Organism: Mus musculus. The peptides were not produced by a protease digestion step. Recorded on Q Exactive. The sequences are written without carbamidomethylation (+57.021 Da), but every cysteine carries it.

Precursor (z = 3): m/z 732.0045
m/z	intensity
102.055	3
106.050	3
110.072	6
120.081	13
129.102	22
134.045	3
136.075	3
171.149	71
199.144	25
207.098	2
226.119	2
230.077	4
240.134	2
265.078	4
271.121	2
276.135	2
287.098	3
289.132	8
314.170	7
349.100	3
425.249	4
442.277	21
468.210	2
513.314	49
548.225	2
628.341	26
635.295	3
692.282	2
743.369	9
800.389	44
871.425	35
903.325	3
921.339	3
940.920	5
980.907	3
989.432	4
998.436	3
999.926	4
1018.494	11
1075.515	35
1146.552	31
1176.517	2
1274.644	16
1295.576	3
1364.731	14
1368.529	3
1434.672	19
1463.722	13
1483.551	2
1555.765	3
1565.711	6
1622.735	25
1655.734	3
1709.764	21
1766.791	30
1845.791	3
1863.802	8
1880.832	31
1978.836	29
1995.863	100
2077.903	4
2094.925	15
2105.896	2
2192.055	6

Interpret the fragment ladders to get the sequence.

Precursor m/z 732.0045, charge 3+, neutral mass 2192.992 Da.

With water plus a proton (19.018) as the starting point, the y ladder from the C-terminus reads:
y 442.277: +423.259 = a gap (residues unknown)
y 513.314: +71.037 = A
y 628.341: +115.027 = D
y 743.369: +115.028 = D
y 800.389: +57.020 = G
y 871.425: +71.036 = A
y 1018.494: +147.069 = F
y 1075.515: +57.021 = G
y 1146.552: +71.037 = A
y 1274.644: +128.092 = K
y 1434.672: +160.028 = C(+57.02)
y 1565.711: +131.039 = M
y 1622.735: +57.024 = G
y 1709.764: +87.029 = S
y 1766.791: +57.027 = G
y 1880.832: +114.041 = N
y 1995.863: +115.031 = D
y 2094.925: +99.062 = V
Last y ion to MH+: 99.07 = V

b ladder from the N-terminus, baseline proton = 1.007:
b2 199.144: +198.137 = possibly V + V
b3 314.170: +115.026 = D
b 1176.517: +862.347 = a gap (residues unknown)

Reading, N- to C-terminus: VVDNGSGMCKAGFAGDDA<423.259> (unresolved stretches are given as masses).

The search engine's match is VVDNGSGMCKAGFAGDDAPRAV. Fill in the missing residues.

Gap 423.259 -> PRAV (423.259)
The whole peptide comes to 2192.994 Da, against 2192.992 measured.

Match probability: 0.99
Peak labels:
120.081 → imm F
171.149 → a2
199.144 → b2
230.077 → internal DN
276.135 → internal AGF
287.098 → internal DNG
289.132 → internal CK
314.170 → b3
349.100 → internal GMC
425.249 → y4-NH3
442.277 → y4
468.210 → b5-NH3
513.314 → y5
628.341 → y6
743.369 → y7
800.389 → y8
871.425 → y9
903.325 → b9-NH3
940.920 → y19++
989.432 → y20-H2O++
998.436 → y20++
1018.494 → y10
1075.515 → y11
1146.552 → y12
1176.517 → b12
1274.644 → y13
1434.672 → y14
1565.711 → y15
1622.735 → y16
1709.764 → y17
1766.791 → y18
1863.802 → y19-NH3
1880.832 → y19
1978.836 → y20-NH3
1995.863 → y20
2077.903 → y21-NH3
2094.925 → y21